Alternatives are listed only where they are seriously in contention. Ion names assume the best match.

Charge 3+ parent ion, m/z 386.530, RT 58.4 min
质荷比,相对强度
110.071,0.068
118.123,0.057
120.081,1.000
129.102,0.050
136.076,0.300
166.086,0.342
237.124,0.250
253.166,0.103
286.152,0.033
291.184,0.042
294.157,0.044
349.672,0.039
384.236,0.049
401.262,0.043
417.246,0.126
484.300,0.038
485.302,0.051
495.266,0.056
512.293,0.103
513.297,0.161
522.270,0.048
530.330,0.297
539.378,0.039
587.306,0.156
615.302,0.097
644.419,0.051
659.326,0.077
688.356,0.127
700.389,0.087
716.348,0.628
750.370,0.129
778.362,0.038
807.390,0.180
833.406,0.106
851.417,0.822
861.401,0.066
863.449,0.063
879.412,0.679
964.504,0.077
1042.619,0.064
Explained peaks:
- 166.086: y1
- 522.270: b4
- 659.326: b5
- 716.348: b6
- 879.412: b7
- 349.672: b6-H2O^2+
- 861.401: b7-H2O
- 237.124: a2
- 688.356: a6
- 851.417: a7
- 110.071: immonium H
- 120.081: immonium F
- 136.076: immonium Y
Call: TYTRHGYIF
Match confidence: very high, 98%
PTMs: none
Molecular formula: C55H76N14O14
Theoretical neutral mass: 1156.5665 Da
Bond coverage: 5 of 8
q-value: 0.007
Protein: Exosome complex component CSL4 (EXOSC1, Q9Y3B2)
Protein positions: 26-34
Precursor neutral mass: 1156.568 Da
Looks chimeric with: IRNQIIREL (3+), giving b3 384.236, y3 417.246, b4 512.293, y4 530.330

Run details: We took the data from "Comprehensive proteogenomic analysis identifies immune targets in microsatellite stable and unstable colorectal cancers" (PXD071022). The sample material stems from Homo sapiens. Sample details: material: primary tumor tissue (large intestine); clinical group: colorectal adenocarcinoma; extract: HLA class I peptides (W6/32 immunoprecipitation). These peptides were analyzed without prior protease digestion. Instrument | Orbitrap Ascend.